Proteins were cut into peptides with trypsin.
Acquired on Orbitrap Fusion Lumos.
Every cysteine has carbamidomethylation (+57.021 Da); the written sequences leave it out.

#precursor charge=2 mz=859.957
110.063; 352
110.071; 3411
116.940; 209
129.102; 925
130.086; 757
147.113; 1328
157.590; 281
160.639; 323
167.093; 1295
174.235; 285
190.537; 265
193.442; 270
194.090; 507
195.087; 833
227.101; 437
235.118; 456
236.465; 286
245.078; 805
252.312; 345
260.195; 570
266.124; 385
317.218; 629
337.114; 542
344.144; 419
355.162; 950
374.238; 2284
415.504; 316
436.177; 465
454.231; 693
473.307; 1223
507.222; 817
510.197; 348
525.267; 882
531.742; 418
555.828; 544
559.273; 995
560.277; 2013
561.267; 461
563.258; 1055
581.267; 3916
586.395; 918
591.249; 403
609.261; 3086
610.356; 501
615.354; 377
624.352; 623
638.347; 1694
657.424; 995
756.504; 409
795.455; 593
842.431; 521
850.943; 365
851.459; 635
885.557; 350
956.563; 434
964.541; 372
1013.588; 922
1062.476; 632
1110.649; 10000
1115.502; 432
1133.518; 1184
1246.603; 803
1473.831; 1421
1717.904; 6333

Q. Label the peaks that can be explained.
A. {"147.113": "y1 +K", "260.195": "y2 +L", "317.218": "y3 +G", "374.238": "y4 +G", "473.307": "y5 +V", "586.395": "y6 +L", "657.424": "y7 +A", "756.504": "y8 +V", "885.557": "y9 +E", "956.563": "y10 +A", "1013.588": "y11 +G", "1110.649": "y12 +P", "555.828": "y12++", "624.352": "y13++ +H", "245.078": "b2 +ED", "344.144": "b3 +V", "609.261": "b6 +AGH", "1062.476": "b11", "531.742": "b11++", "1133.518": "b12 +A", "1246.603": "b13 +L", "129.102": "y1-H2O", "130.086": "y1-NH3", "615.354": "y13-H2O++", "591.249": "b6-H2O", "1115.502": "b12-H2O", "581.267": "a6", "850.943": "prec-H2O++", "851.459": "prec-NH3++", "167.093": "int GH-CO", "195.087": "int GH", "235.118": "int HP", "266.124": "int AGH", "355.162": "int PGAE", "454.231": "int PGAEV", "525.267": "int PGAEVA", "110.071": "immonium H"}

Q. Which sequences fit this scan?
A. {"EDVAGHPGAEVALVGGLK": 0.99}

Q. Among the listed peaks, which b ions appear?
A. b2, b3, b6, b11, b12 and b13.